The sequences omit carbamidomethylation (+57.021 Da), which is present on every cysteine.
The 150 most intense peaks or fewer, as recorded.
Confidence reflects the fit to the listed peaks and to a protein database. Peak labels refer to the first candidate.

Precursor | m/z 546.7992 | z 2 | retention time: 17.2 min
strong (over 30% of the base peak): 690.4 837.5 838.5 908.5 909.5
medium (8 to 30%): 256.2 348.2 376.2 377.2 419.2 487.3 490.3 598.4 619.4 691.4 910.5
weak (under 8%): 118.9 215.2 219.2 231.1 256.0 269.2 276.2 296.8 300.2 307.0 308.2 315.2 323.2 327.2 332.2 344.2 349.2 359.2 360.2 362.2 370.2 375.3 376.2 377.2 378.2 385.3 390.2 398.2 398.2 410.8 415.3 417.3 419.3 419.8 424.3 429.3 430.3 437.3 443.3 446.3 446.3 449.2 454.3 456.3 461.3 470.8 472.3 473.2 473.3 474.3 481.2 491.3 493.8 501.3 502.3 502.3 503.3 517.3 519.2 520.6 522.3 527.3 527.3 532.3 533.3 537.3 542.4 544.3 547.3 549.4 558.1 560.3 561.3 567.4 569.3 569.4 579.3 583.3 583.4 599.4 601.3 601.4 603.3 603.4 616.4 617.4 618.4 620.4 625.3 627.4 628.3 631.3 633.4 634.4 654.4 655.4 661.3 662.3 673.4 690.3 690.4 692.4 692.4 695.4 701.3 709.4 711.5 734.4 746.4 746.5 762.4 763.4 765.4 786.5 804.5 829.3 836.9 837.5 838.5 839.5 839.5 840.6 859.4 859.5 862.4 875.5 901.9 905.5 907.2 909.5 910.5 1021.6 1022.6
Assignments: y2+ +EK (276.2), y3+ +T (377.2), y4+ +I (490.3), y5+ +E (619.4), y6+ +A (690.4), y7+ +F (837.5), y7++ (419.2), y8+ +A (908.5), b3+ +ALA (256.2), b5+ +FA (474.3), b6+ +E (603.4), y3-H2O+ (359.2), y4-H2O+ (472.3), y4-NH3+ (473.3), y5-H2O+ (601.4), y6-NH3+ (673.4), b4-H2O+ (385.3), b5-H2O+ (456.3), a4+ (375.3), y4+ isotope (491.3), y5+ isotope (620.4), y8+ isotope (909.5)
Peptide call: ALAFAEITEK (confidence 99%)
Modifications: none
Formula: C50H81N11O16
Mass error: -2.2 ppm
Explained intensity: 42%
Backbone bonds with an ion: 7 of 9
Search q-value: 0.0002
From protein: Vacuolar protein 8 (VAC8, P39968)
Residues: 68-77
Precursor neutral mass: 1091.584 Da

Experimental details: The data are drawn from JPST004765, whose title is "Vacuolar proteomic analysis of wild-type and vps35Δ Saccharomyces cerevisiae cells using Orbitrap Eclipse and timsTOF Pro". The sample was obtained from Saccharomyces cerevisiae. Proteolytic enzyme: trypsin. Fragment masses are of low resolution, good to about 0.5 m/z.